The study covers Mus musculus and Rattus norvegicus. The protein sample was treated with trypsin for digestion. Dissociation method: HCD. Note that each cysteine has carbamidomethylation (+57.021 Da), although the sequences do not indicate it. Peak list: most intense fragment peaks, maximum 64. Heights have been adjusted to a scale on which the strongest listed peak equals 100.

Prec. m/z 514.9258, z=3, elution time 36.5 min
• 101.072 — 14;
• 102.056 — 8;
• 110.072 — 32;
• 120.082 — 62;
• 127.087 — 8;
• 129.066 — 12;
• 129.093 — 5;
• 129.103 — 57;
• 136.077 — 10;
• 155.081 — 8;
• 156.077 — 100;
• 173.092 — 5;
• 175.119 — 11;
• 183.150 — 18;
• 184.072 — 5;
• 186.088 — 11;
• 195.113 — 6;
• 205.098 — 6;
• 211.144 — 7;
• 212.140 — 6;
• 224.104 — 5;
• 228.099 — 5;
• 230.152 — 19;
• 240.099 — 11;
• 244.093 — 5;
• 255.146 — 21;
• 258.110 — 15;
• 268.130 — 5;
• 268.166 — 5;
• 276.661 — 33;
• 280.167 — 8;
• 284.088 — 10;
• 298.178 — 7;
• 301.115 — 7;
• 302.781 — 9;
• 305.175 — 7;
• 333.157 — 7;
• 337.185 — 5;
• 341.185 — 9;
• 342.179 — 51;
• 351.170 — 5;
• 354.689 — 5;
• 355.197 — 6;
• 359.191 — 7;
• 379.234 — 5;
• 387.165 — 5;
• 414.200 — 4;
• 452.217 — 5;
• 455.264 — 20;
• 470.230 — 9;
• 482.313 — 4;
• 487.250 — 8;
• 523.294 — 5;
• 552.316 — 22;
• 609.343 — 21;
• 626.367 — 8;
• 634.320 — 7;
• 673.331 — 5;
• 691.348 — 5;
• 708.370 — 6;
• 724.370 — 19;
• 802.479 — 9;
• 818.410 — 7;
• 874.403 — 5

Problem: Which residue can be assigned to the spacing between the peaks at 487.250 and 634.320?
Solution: gap=147.070; residue=phenylalanine (F); residue mass=147.068

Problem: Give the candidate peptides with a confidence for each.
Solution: TKEQFGQDGPISVH
Match confidence: secure, 99%

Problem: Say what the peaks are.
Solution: y1 +H (156.077), y2 +V (255.146), y3 +S (342.179), y4 +I (455.264), y5 +P (552.316), y5^2 (276.661), y6 +G (609.343), y6^2 (305.175), y7 +D (724.370), b2 +TK (230.152), b3 +E (359.191), b4 +Q (487.250), b5 +F (634.320), b6 +G (691.348), b2-H2O (212.140), b3-H2O (341.185), b4-NH3 (470.230), b6-H2O (673.331), GP-CO internal (127.087), GP internal (155.081), PI-CO internal (183.150), GQ internal (186.088), FG internal (205.098), PI internal (211.144), EQ-H2O internal (240.099), QD internal (244.093), EQ internal (258.110), GPI internal (268.166), PIS-H2O internal (280.167), PIS internal (298.178), GQD internal (301.115), QFG internal (333.157), GPIS internal (355.197), Q immonium (101.072), E immonium (102.056), H immonium (110.072), F immonium (120.082)

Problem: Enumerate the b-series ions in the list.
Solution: b2, b3, b4, b5 and b6.

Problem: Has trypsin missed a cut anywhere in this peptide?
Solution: Cleavage did not occur after K2; the total is 1.

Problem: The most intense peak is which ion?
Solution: The peak at m/z 156.077 is y1: the last residue (H), charge 1+.